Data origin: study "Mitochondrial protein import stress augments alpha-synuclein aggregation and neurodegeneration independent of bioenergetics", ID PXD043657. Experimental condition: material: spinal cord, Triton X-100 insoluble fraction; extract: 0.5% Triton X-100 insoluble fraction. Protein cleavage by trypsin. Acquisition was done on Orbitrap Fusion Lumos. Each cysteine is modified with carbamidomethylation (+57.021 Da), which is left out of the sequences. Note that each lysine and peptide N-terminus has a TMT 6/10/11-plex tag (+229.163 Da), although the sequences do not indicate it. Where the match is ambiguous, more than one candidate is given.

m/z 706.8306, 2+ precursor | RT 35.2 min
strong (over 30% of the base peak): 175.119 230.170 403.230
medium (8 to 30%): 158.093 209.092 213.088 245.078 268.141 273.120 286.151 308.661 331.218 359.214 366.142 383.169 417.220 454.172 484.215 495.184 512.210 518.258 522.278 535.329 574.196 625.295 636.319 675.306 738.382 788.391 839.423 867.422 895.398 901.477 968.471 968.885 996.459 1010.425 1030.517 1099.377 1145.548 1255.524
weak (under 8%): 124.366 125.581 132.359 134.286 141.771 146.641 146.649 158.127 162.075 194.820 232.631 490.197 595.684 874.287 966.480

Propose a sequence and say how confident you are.
EYNSGDDLDR 99%

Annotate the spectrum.
y1	175.119
y3	403.230
y4	518.258
b1	359.214
b2	522.278
b3	636.319
b6	895.398
b7	1010.425
y1-NH3	158.093
y2-NH3	273.120
a1	331.218
tag ion	230.170

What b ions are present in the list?
b1, b2, b3, b6 and b7.